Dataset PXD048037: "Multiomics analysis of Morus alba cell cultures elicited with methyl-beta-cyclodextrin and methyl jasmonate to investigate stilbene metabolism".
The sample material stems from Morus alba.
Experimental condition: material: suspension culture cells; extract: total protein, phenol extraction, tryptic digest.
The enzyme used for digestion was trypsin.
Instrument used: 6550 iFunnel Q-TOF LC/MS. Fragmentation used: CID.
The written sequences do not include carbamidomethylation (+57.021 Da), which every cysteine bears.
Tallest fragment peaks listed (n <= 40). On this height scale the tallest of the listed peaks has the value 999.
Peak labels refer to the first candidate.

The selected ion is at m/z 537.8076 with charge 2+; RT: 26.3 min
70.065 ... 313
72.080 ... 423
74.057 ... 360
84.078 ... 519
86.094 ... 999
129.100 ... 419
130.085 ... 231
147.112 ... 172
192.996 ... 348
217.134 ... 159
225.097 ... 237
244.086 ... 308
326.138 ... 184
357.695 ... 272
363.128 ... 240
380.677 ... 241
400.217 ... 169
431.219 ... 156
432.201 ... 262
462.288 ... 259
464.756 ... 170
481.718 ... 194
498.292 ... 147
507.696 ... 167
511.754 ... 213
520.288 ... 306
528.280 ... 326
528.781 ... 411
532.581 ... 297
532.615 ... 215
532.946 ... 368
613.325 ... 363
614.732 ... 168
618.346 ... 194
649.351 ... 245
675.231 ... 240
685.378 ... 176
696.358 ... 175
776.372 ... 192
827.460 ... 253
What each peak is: L/I immonium (86.094) | y1-H2O (129.100) | b5 (613.325) | b6++ (357.695) | y4 (462.288) | b7 (827.460) | y1-NH3 (130.085) | b6-H2O (696.358) | y1 (147.112) | b8++ (464.756) | b4 (498.292)
Rank 1: LRDIDTITK
Assignment confidence: 0.90
PTMs: none | Molecular formula: C46H83N13O16 | Cleavages seen: 5 of 8 | Protein match: ATP synthase subunit O (L484_012522, W9QMG5) | Precursor neutral mass: 1073.601 Da | Residues the ladder does not order: L1-I4